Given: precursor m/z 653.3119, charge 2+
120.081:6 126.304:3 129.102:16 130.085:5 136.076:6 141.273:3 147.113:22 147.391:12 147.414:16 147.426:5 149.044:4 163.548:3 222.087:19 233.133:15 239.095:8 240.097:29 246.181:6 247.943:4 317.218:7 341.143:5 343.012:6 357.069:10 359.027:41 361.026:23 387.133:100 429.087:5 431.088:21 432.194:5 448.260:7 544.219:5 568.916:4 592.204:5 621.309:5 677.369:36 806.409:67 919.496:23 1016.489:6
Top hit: [-17.0265]-QQM[+15.9949]IETQMAVK
Estimated probability: 0.99
Chemical formula: C54H92N14O19S2
Monoisotopic mass: 1304.6105 Da
Intensity explained: 62%
Backbone bonds with an ion: 8 of 10
Observed mass: 1304.609 Da
Order not shown by the fragments: Q1-Q2, T6-Q7
Ions assigned:
120.081 6 unknown
126.304 3 unknown
129.102 16 y1-H2O
130.085 5 y1-NH3
136.076 6 unknown
141.273 3 unknown
147.113 22 y1
147.391 12 unknown
147.414 16 unknown
147.426 5 unknown
149.044 4 unknown
163.548 3 unknown
222.087 19 b2-H2O
233.133 15 unknown
239.095 8 unknown
240.097 29 b2
246.181 6 y2
247.943 4 unknown
317.218 7 y3
341.143 5 unknown
343.012 6 unknown
357.069 10 unknown
359.027 41 unknown
361.026 23 unknown
387.133 100 b3
429.087 5 unknown
431.088 21 unknown
432.194 5 TQMA internal
448.260 7 y4
544.219 5 unknown
568.916 4 unknown
592.204 5 unknown
621.309 5 precursor-CH4SO(2+)
677.369 36 y6
806.409 67 y7
919.496 23 y8
1016.489 6 unknown

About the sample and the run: The study covers Spodoptera frugiperda and Trichoplusia ni. The sample: strain: High Five; material: cells; extract: tryptic peptides, high pH reversed-phase prefractionated; method: MaxQuant Andromeda peak list, HCD FTMS. Enzymatic digestion was performed using trypsin. Fragment m/z values are singly charged equivalents where a charge could be assigned, and as recorded otherwise.